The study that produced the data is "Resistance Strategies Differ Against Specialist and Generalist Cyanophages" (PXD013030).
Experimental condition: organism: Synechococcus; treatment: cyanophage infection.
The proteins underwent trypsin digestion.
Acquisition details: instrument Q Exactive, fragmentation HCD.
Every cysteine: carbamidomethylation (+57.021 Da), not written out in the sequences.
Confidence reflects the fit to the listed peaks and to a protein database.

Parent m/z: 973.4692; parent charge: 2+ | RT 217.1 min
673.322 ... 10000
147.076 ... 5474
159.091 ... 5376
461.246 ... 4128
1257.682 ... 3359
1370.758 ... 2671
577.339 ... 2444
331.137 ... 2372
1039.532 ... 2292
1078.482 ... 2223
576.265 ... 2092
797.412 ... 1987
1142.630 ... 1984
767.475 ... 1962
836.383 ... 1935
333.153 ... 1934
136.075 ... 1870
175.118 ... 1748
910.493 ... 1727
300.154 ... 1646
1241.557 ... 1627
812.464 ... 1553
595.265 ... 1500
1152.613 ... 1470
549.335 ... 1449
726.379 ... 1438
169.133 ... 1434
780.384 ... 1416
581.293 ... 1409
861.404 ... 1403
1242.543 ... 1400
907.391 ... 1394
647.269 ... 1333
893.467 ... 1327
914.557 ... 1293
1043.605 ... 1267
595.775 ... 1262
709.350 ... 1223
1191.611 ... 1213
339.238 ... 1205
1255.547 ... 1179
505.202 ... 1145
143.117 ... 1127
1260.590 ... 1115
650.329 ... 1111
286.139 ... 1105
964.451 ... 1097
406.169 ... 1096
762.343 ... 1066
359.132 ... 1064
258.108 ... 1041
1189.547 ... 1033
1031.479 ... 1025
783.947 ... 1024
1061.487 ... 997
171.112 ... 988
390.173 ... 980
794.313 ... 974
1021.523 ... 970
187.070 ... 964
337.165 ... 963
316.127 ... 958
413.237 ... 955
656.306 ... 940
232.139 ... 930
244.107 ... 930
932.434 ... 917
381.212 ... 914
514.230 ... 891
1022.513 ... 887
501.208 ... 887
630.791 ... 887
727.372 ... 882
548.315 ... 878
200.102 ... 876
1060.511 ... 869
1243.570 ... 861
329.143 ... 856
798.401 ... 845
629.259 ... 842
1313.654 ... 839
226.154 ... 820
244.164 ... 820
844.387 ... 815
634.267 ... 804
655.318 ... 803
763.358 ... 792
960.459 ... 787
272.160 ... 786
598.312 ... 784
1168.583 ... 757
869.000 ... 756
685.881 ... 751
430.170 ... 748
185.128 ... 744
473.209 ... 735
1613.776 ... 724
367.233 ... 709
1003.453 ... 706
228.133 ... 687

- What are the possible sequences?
    LGELNAQALELM(ox)AAN(deam)GWQ | 0.98

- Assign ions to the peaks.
  143.12 is a2; 147.08 is y1; 159.09 is W immonium; 171.11 is b2; 258.11 is internal-AAN(deam); 272.16 is a3; 300.15 is b3; 316.13 is y2-NH3; 333.15 is y2; 359.13 is internal-N(deam)GW; 390.17 is y3; 413.24 is b4; 430.17 is internal-AN(deam)GW; 505.20 is y4; 581.29 is b6-NH3; 598.31 is b6; 647.27 is y6; 709.35 is b7-NH3; 726.38 is b7; 780.38 is b8-NH3; 794.31 is y7; 797.41 is b8; 893.47 is b9-NH3; 907.39 is y8; 910.49 is b9; 964.45 is precursor-H2O++; 1021.52 is b10-H2O; 1022.51 is b10-NH3; 1039.53 is b10; 1152.61 is b11; 1613.78 is b16